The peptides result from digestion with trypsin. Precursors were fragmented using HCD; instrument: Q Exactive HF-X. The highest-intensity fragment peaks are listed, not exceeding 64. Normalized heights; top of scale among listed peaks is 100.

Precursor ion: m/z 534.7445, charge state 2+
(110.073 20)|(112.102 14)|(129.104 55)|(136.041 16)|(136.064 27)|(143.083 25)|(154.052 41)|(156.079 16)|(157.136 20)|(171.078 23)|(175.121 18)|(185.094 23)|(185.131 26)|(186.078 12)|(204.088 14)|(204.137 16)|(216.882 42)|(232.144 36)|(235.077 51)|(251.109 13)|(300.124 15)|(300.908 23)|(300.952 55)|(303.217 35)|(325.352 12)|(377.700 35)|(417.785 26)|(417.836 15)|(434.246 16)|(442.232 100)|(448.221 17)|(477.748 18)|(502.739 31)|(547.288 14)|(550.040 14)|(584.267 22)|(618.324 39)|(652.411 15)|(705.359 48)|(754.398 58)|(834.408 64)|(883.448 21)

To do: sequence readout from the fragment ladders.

With a charge of 2+, the precursor at m/z 534.7445 amounts to 1067.474 Da as a neutral molecule.

We read the y series from the C-terminus, starting from water plus a proton (19.018):
y1 175.121: +156.103 = R
y2 232.144: +57.023 = G
y4 448.221: +216.077 = maybe C + L/I, or D + T, or E + S; order not shown
y5 547.288: +99.067 = V
y6 618.324: +71.036 = A
y7 705.359: +87.035 = S
y8 834.408: +129.049 = E
Between the last y ion and the whole peptide (MH+): 234.07 = maybe M(+15.99) + S; order not shown

Partial sequence: (234.07 Da)ESAV(216.077 Da)GR.

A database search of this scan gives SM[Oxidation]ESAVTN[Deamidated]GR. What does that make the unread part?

SM[Oxidation] accounts for the 234.07 gap (calc. 234.067).
TN[Deamidated] accounts for the 216.077 gap (calc. 216.075).
Calculated mass 1067.455 Da; observed 1067.474 Da.

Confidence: almost certain, 99%
Peak labels: 171.078: b2-CH4SO; 175.121: y1; 232.144: y2; 235.077: b2; 300.124: b3-CH4SO; 448.221: y4; 502.739: p-CH4SO(2+); 547.288: y5; 618.324: y6; 705.359: y7; 834.408: y8